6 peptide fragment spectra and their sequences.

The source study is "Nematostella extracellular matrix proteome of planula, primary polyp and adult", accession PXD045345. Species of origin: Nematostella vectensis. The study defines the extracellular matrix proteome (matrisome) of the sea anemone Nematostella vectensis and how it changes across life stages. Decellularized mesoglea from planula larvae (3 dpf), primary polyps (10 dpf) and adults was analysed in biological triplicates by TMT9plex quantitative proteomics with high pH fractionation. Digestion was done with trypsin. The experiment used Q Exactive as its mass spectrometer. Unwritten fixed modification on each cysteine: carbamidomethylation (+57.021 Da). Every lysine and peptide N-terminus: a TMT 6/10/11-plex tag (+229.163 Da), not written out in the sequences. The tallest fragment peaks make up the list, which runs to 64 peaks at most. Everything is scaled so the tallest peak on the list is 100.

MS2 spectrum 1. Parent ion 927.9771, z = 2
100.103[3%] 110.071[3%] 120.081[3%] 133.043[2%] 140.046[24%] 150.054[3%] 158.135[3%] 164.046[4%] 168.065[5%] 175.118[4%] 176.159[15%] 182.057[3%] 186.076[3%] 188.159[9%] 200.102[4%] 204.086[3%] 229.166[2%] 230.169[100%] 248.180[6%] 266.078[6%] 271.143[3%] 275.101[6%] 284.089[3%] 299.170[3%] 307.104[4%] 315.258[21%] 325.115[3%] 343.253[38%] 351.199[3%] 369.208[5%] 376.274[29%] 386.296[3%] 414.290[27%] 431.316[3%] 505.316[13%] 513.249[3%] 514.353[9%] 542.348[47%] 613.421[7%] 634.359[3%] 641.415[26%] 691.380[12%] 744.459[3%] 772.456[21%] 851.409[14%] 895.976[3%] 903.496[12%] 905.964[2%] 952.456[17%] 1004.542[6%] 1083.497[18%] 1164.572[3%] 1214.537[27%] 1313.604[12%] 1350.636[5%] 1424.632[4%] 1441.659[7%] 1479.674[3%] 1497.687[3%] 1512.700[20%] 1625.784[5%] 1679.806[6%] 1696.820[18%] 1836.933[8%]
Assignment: IAQVMMTCGEEK (prob. 0.99)
Mods: only the fixed ones; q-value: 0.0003; Protein: Splicing factor 3B subunit 1 (NEMVEDRAFT_v1g241911, A7S041)
Fragment annotation: 230.169 -> whole tag | 542.348 -> b3 | 343.253 -> b1 | 376.274 -> y1 | 414.290 -> b2 | 1214.537 -> y8 | 641.415 -> b4 | 772.456 -> b5 | 315.258 -> a1 | 1512.700 -> y11 | 1083.497 -> y7 | 952.456 -> y6 | 851.409 -> y5 | 505.316 -> y2 | 1313.604 -> y9 | 903.496 -> b6 | 691.380 -> y4 | 514.353 -> a3 | 1441.659 -> y10 | 613.421 -> a4 | 1004.542 -> b7 | 1350.636 -> b10 | 200.102 -> internal-AQ | 1424.632 -> y10-NH3 | 744.459 -> a5 | 1164.572 -> b8 | 1479.674 -> b11 | 386.296 -> a2 | 634.359 -> y3 | 299.170 -> internal-AQV | 133.043 -> Imm-C(cam)

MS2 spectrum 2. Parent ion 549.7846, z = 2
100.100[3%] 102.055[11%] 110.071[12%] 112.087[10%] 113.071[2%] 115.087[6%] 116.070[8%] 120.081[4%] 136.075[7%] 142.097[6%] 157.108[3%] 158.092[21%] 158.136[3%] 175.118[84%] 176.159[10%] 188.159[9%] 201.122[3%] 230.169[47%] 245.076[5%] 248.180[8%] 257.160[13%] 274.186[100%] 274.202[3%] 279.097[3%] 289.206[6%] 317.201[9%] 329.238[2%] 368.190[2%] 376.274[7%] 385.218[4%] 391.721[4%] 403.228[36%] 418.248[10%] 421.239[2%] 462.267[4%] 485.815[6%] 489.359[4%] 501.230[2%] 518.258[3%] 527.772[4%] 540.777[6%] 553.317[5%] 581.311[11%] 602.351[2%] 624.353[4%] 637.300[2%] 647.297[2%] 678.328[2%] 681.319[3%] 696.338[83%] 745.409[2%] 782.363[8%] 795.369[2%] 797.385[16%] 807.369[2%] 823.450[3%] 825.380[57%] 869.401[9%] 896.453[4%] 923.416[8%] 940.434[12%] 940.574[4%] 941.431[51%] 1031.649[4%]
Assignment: STYDEVR (prob. 0.99)
Mods: only the fixed ones; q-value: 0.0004
Fragment annotation: 274.186 -> y2 | 175.118 -> y1 | 696.338 -> b4 | 825.380 -> b5 | 230.169 -> whole tag | 403.228 -> y3 | 158.092 -> y1-NH3 | 797.385 -> a5 | 257.160 -> y2-NH3 | 102.055 -> Imm-E | 581.311 -> b3 | 112.087 -> Imm-R-NH3 | 418.248 -> b2 | 317.201 -> b1 | 782.363 -> y6 | 136.075 -> Imm-Y | 540.777 -> p-H2O(2+) | 289.206 -> a1 | 245.076 -> internal-DE | 553.317 -> a3 | 385.218 -> y3-H2O | 681.319 -> y5 | 157.108 -> y1-H2O | 518.258 -> y4 | 279.097 -> internal-YD | 807.369 -> b5-H2O | 501.230 -> y4-NH3 | 678.328 -> b4-H2O

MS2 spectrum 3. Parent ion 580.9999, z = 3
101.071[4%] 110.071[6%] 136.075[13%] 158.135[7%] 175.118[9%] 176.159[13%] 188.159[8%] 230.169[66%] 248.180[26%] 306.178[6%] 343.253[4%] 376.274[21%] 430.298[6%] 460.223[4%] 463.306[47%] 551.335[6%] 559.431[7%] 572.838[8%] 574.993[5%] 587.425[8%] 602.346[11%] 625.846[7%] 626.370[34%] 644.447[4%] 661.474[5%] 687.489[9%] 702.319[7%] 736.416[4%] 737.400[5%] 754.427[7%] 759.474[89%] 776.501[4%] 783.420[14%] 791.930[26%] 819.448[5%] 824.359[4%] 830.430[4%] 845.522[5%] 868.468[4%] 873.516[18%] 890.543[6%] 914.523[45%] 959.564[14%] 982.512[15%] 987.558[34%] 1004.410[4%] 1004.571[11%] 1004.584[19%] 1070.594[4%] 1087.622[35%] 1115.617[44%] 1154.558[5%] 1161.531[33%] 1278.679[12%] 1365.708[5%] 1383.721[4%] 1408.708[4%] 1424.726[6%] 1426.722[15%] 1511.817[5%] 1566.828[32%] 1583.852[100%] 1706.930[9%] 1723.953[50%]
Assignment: KGDNNQYSK (prob. 0.99)
Mods: only the fixed ones; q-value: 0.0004; Protein: PUM-HD domain-containing protein (NEMVEDRAFT_v1g184407, A7S171)
Fragment annotation: 759.474 -> b3 | 230.169 -> whole tag | 463.306 -> y2 | 1115.617 -> b6 | 1087.622 -> a6 | 626.370 -> y3 | 987.558 -> b5 | 376.274 -> y1 | 873.516 -> b4 | 982.512 -> y6 | 959.564 -> a5 | 136.075 -> Imm-Y | 1278.679 -> b7 | 587.425 -> b1 | 754.427 -> y4 | 559.431 -> a1 | 1365.708 -> b8 | 737.400 -> y4-NH3 | 1154.558 -> y8 | 845.522 -> a4 | 574.993 -> p-H2O(3+) | 868.468 -> y5 | 736.416 -> y4-H2O | 101.071 -> Imm-Q | 644.447 -> b2

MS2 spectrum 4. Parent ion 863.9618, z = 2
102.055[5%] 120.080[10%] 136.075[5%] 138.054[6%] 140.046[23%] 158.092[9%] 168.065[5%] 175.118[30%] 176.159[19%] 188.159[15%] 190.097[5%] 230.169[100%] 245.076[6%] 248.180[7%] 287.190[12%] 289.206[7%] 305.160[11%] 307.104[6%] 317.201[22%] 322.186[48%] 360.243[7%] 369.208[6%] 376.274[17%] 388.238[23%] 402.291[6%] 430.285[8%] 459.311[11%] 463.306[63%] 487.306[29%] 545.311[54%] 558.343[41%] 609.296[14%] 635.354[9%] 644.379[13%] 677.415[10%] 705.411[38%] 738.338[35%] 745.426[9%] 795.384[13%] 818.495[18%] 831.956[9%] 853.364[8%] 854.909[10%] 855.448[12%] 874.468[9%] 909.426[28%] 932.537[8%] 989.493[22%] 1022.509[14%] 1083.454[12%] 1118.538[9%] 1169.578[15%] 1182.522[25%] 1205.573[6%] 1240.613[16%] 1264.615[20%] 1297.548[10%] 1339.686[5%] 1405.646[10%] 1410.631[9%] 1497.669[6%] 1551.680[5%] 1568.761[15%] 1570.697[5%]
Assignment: GTVAFINCGDSK (prob. 0.99)
Mods: only the fixed ones; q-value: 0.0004; Protein: Thioredoxin domain-containing protein (NEMVEDRAFT_v1g104241, A7S4E6)
Fragment annotation: 230.169 -> whole tag | 463.306 -> y2 | 558.343 -> b4 | 705.411 -> b5 | 487.306 -> b3 | 909.426 -> y6 | 388.238 -> b2 | 1264.615 -> b10 | 818.495 -> b6 | 376.274 -> y1 | 1240.613 -> y9 | 1169.578 -> y8 | 1022.509 -> y7 | 795.384 -> y5 | 855.448 -> p-NH3(2+) | 287.190 -> b1 | 459.311 -> a3 | 120.080 -> Imm-F | 677.415 -> a5 | 635.354 -> y4 | 932.537 -> b7 | 360.243 -> a2 | 1339.686 -> y10

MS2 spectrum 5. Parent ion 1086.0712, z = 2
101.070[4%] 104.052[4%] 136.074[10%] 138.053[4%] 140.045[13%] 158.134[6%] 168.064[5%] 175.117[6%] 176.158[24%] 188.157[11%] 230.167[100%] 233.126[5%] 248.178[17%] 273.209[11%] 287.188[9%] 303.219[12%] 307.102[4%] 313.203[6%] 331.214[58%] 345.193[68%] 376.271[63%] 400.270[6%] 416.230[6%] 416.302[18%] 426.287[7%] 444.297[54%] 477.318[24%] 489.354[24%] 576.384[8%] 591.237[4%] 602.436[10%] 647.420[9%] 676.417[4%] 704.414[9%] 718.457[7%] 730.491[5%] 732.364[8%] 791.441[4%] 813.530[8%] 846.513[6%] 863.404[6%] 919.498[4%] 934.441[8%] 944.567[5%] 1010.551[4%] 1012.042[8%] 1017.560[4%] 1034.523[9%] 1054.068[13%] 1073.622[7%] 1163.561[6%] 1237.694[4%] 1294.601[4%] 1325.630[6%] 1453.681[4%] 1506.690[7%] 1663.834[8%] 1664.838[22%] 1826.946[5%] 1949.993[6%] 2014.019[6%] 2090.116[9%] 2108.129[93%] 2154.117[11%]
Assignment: TLPYSQDEMM[+15.9949]QIIK (prob. 0.95); or TLPYSQDEM[+15.9949]MQIIK (prob. 0.05)
Mods: oxidation on M10; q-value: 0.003; Protein: RuvB-like helicase (NEMVEDRAFT_v1g186514, A7S760)
Fragment annotation for the leading candidate: 230.167 -> whole tag | 376.271 -> y1 | 331.214 -> b1 | 444.297 -> b2 | 489.354 -> y2 | 416.302 -> a2 | 1054.068 -> p-CH4SO(2+) | 303.219 -> a1 | 136.074 -> Imm-Y | 602.436 -> y3 | 1034.523 -> b7 | 704.414 -> b4 | 1663.834 -> y12-CH4SO | 813.530 -> y5-CH4SO | 426.287 -> b2-H2O | 1163.561 -> b8 | 944.567 -> y6-CH4SO | 730.491 -> y4 | 791.441 -> b5 | 1294.601 -> b9 | 101.070 -> Imm-Q | 676.417 -> a4 | 919.498 -> b6 | 104.052 -> Imm-M | 591.237 -> internal-PYSQD

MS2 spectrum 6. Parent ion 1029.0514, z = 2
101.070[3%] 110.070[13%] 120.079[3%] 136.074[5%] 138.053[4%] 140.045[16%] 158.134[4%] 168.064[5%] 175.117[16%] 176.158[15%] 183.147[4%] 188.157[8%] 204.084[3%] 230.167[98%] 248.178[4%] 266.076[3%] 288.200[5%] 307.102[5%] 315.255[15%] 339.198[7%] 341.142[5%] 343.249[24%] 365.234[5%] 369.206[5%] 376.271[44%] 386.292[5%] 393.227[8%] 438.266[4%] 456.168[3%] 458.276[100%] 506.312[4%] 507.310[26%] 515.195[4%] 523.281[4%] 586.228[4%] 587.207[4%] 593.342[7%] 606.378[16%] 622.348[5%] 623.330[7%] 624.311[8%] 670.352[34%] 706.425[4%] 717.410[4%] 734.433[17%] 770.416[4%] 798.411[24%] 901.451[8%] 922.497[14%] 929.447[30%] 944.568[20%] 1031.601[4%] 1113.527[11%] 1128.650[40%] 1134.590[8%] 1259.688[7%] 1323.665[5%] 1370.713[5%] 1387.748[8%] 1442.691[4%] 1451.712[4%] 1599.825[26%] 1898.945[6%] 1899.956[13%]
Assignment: IDPDQMPSPIQVMK (prob. 0.90)
Mods: only the fixed ones; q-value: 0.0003; Protein: Protein transport protein Sec24C (NEMVEDRAFT_v1g103120, A7S3D9)
Fragment annotation: 458.276 -> b2 | 230.167 -> whole tag | 376.271 -> y1 | 1128.650 -> y8 | 670.352 -> b4 | 929.447 -> b6 | 1599.825 -> y12 | 507.310 -> y2 | 343.249 -> b1 | 798.411 -> b5 | 944.568 -> y6 | 734.433 -> y4 | 606.378 -> y3 | 315.255 -> a1 | 1113.527 -> b8 | 1387.748 -> y10 | 901.451 -> a6 | 339.198 -> internal-PIQ | 1259.688 -> y9 | 1370.713 -> y10-NH3 | 341.142 -> internal-PDQ | 1323.665 -> b10 | 622.348 -> internal-PSPIQV | 1451.712 -> b11 | 770.416 -> a5 | 523.281 -> internal-PSPIQ | 717.410 -> y4-NH3 | 438.266 -> internal-PIQV | 1031.601 -> y7 | 101.070 -> Imm-Q | 456.168 -> internal-DPDQ